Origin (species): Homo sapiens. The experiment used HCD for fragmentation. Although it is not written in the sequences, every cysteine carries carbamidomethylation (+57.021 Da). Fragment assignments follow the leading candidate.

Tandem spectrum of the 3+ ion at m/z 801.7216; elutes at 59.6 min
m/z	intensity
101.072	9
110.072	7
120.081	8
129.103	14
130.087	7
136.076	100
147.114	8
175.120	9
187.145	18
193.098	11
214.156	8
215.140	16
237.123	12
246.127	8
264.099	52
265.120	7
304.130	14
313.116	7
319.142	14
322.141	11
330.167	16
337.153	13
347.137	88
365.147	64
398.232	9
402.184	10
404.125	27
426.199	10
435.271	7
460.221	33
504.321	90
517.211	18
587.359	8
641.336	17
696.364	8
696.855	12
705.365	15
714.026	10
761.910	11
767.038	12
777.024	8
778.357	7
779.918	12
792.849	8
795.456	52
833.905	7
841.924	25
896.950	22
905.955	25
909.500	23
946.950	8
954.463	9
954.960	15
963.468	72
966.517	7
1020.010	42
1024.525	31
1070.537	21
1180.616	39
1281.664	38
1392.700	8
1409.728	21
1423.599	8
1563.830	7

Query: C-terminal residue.
Lysine, written K.

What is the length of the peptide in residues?
Peptide length = 21 residues.

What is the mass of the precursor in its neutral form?
2402.143 Da, the result of (m/z minus 1.00728) times 3.

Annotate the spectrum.
147.114	y1 +K
504.321	y4 +PFI
795.456	y7 +PGH
398.232	y7++
909.500	y8 +N
1024.525	y9 +D
1180.616	y11 +GV
1281.664	y12 +T
641.336	y12++
1409.728	y13 +Q
705.365	y13++
761.910	y14++ +I
841.924	y15++ +C
905.955	y16++ +Q
963.468	y17++ +D
1020.010	y18++ +L
1070.537	y19++ +T
714.026	y19+++
264.099	b2 +(carb)-GY
365.147	b3 +T
129.103	y1-H2O
130.087	y1-NH3
1392.700	y13-NH3
696.364	y13-H2O++
696.855	y13-NH3++
896.950	y16-H2O++
954.463	y17-H2O++
954.960	y17-NH3++
347.137	b3-H2O
460.221	b4-H2O
337.153	a3
187.145	int. TL-CO
215.140	int. TL
237.123	int. YT-CO
265.120	int. YT
330.167	int. TLD
402.184	int. QCI
404.125	int. DQC
426.199	int. VDNP
517.211	int. LDQC
101.072	Q immonium
110.072	H immonium
120.081	F immonium
136.076	Y immonium

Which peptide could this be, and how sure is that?
(carb)-GYTLDQCIQTGVDNPGHPFIK [confident, 99%]